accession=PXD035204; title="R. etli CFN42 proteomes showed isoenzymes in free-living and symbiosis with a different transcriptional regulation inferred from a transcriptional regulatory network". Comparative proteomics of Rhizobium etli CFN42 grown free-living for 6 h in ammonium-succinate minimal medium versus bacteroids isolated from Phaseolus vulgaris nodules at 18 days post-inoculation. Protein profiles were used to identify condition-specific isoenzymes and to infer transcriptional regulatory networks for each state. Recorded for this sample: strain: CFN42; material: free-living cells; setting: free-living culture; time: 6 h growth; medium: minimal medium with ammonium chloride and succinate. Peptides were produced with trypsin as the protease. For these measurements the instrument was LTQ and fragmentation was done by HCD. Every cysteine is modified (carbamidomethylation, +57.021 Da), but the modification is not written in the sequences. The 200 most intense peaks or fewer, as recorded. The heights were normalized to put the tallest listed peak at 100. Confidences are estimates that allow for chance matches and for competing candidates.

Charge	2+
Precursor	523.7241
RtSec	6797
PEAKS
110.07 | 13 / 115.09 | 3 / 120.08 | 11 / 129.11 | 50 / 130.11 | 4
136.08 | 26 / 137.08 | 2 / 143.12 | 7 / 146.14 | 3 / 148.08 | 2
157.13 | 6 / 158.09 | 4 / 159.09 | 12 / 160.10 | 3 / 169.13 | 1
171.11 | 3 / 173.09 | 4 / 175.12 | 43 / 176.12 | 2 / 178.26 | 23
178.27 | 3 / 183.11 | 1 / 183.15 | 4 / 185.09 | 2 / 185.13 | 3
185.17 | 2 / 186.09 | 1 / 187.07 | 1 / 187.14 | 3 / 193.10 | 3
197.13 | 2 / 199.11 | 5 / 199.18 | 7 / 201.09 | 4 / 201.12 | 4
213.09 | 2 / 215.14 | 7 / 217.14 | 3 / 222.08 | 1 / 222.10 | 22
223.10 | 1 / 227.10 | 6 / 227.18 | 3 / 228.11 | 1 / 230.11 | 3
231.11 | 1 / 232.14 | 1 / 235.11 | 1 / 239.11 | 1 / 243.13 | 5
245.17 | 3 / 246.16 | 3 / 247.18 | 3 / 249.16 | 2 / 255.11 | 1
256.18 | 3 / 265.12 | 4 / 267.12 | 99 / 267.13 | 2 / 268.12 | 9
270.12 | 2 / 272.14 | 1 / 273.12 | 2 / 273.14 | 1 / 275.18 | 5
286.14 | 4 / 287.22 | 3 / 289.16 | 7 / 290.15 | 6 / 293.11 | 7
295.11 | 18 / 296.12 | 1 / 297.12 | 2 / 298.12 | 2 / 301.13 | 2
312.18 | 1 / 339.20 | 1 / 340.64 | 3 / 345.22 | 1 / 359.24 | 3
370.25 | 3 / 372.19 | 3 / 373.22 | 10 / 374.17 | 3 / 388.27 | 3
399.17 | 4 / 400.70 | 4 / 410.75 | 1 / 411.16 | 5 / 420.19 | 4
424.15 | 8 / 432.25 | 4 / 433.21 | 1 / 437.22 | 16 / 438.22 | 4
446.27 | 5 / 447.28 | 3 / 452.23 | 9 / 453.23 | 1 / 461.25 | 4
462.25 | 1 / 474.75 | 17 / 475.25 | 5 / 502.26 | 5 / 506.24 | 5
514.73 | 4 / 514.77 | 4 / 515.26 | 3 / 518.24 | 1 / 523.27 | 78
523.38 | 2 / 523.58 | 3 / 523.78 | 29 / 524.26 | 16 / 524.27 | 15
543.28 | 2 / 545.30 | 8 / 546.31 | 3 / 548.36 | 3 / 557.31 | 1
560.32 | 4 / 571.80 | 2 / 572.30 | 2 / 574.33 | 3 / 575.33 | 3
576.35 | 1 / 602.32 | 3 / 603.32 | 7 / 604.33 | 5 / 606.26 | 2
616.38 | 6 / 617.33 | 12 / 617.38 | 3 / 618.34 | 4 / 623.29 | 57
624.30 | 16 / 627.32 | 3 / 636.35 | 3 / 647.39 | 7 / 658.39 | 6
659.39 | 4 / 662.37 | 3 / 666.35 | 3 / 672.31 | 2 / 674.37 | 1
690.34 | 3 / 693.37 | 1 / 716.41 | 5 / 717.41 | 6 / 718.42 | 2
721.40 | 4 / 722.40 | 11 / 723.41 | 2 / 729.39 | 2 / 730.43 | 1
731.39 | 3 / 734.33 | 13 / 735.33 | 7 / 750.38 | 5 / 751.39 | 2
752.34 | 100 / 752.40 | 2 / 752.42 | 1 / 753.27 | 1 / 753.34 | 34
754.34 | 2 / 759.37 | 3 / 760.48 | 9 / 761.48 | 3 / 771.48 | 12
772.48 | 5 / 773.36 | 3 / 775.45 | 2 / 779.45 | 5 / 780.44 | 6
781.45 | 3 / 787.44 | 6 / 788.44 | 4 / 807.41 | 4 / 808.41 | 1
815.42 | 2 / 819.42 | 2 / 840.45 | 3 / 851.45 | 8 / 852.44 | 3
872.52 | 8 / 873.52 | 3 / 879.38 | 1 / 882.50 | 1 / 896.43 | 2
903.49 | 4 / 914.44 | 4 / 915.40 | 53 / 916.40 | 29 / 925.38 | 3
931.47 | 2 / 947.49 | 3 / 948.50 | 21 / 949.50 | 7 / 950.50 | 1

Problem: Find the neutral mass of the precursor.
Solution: A neutral mass of 1045.434 Da follows from (m/z − 1.00728) × 2.

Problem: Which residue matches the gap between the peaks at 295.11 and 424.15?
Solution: The spacing of 129.04 matches glutamate (E), whose residue mass is 129.04.

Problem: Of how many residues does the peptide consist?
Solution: 7 residues in total.

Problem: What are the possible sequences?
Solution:
1) MYEWFDR (99%)

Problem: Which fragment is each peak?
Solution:
y1	175.12
y2	290.15
y3	437.22
y4	623.29
y5	752.34
y6	915.40
b2	295.11
b3	424.15
y1-NH3	158.09
y2-H2O	272.14
y2-NH3	273.12
y3-NH3	420.19
y4-NH3	606.26
y5-H2O	734.33
a2	267.12
int YE-CO	265.12
int YE	293.11
immonium F	120.08
immonium Y	136.08
immonium W	159.09
immonium Y isotope	137.08
immonium W isotope	160.10
y1 isotope	176.12
a2 isotope	268.12
b2 isotope	296.12
y3 isotope	438.22
y4 isotope	624.30
y5-H2O isotope	735.33
y6 isotope	916.40

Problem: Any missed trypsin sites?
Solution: Missed sites: 0.

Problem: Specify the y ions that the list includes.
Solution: y1, y2, y3, y4, y5 and y6.